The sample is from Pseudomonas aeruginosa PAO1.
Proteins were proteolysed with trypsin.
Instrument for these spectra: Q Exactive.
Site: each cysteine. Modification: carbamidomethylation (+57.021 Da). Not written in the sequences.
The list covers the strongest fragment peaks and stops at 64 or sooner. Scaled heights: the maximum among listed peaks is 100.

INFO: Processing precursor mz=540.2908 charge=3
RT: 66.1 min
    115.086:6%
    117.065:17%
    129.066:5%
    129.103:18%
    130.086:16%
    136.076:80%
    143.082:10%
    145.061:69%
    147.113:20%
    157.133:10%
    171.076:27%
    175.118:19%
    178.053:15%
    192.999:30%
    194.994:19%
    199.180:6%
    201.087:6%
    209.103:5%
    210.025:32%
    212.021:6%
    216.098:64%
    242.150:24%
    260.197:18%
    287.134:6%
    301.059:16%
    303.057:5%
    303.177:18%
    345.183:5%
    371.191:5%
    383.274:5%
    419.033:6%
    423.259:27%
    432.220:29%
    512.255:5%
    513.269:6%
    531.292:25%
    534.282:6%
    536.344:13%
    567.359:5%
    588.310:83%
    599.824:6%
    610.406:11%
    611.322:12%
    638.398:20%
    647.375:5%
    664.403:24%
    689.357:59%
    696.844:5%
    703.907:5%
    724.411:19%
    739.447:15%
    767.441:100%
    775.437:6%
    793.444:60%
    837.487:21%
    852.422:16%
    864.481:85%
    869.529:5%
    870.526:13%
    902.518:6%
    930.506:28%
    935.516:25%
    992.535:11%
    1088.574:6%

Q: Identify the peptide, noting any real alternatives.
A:
1. IIRPSAEYTGVEQR (99%)

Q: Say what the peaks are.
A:
Imm-Y 136.076
y1 175.118
a2 199.180
y2 303.177
y6 2+ 345.183
b3 383.274
y3 432.220
y4 531.292
precursor-H2O 3+ 534.282
b5 567.359
y5 588.310
a6 610.406
b6 638.398
y6 689.357
y12 2+ 696.844
a7 739.447
b7 767.441
y7 852.422
b8 930.506
b10 1088.574
Likely also present: SGAAEQLYLK/2 at m/z 540.29, with b2 145.061, y1 147.113, b3 216.098, y2 260.197, b4 287.134, y3 423.259, y4 536.344, y5 664.403, y6 793.444, y7 864.481, y8 935.516, y9 992.535